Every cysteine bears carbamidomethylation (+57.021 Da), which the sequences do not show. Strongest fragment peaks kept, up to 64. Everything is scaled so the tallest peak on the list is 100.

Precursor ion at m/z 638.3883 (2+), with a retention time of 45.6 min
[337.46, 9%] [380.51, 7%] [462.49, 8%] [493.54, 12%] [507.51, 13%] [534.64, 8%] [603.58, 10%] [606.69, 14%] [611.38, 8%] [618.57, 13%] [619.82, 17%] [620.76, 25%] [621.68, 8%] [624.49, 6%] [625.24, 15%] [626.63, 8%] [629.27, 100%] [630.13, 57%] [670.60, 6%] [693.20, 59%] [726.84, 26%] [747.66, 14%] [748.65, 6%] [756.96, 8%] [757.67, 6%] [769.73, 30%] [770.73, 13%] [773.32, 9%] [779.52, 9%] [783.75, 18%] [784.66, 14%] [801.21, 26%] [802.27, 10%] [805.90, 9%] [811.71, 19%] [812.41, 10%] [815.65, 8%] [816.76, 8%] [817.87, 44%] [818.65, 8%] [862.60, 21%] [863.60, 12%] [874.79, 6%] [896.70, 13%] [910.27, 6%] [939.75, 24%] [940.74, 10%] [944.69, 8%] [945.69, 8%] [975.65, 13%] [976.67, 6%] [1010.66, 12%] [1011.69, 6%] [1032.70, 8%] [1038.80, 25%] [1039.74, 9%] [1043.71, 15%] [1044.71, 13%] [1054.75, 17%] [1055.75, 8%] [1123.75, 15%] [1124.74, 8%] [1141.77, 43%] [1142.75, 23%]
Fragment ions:
mz,ion
629.27,prec-H2O^2
1141.77,y10
769.73,y6
939.75,y8
1142.75,y10 iso1
783.75,b7
1054.75,y9
1123.75,b10
606.69,y5
507.51,b5
770.73,y6 iso1
896.70,b8
493.54,y4
1010.66,b9
940.74,y8 iso1
337.46,b3
1055.75,y9 iso1
380.51,y3
670.60,b6
1011.69,b9 iso1
ID: K(+6.02)SDGIYIINLK(+6.02) (99%)
Calculated mass: 1274.7637 Da; Precursor mass error: -1.3 ppm; Share of listed intensity explained: 38%; Bonds covered: 9 of 10; Measured neutral mass: 1274.762 Da; Residues whose order the peaks leave open: G4-I5

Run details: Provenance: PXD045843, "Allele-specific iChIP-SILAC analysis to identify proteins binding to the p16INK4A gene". Organism of origin: Homo sapiens. Experimental condition: strain: HCT116; material: cells; treatment: anti-FLAG immunoprecipitation (iChIP of p16INK4A locus). Peptides were produced with trypsin as the protease. Instrument: LTQ Orbitrap Velos, CID. MS2 resolution: low (0.5 m/z tolerance).